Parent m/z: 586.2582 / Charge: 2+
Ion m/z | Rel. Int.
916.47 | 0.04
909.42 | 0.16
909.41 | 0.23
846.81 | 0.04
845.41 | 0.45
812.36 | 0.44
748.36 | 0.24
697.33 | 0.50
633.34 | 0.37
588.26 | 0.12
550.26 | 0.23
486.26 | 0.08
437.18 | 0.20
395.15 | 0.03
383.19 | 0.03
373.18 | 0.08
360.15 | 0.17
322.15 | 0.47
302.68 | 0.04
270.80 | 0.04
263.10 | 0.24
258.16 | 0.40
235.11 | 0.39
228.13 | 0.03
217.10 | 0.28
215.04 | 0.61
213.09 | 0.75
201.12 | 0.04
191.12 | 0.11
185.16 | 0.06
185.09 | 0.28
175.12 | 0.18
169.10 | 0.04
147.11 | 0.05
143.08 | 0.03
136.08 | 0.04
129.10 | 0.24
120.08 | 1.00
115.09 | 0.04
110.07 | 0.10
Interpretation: FDPDFIDM[Oxidation]R - 99%
Modified residues: oxidation on M8 | Formula: C52H74N12O17S | Calculated mass: 1170.5016 Da | Bonds covered: 7 of 8 | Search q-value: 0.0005 | Protein match: V-type proton ATPase catalytic subunit A (LOC100842214, I1GVU2) | Taxon: Brachypodium distachyon | Measured neutral mass: 1170.502 Da
Identified fragments: 120.08 = immonium F, 175.12 = y1, 185.09 = int. DP-CO, 213.09 = int. DP, 235.11 = a2, 258.16 = y2-CH4SO, 263.10 = b2, 322.15 = y2, 360.15 = b3, 373.18 = y3-CH4SO, 437.18 = y3, 486.26 = y4-CH4SO, 550.26 = y4, 588.26 = int. PDFID, 633.34 = y5-CH4SO, 697.33 = y5, 748.36 = y6-CH4SO, 812.36 = y6, 845.41 = y7-CH4SO, 909.42 = y7

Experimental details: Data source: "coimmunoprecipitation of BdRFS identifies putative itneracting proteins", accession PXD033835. Biological source: Brachypodium distachyon. The study looks for proteins that interact with the Brachypodium distachyon Regulator of Stress and Flowering protein (BdRFS) in healthy leaf tissue. An N-terminally His-SUMO-tagged BdRFS, truncated by its first 45 residues to make it soluble, was used as bait for co-immunoprecipitation, and the eluted proteins were identified by LC-MS/MS. Recorded for this sample: material: leaf; health: healthy; extract: co-immunoprecipitation eluate, in-gel trypsin digest. The peptides result from digestion with trypsin. Spectra from Q Exactive HF. Fragments with a clear isotope pattern were recalculated as singly charged ions.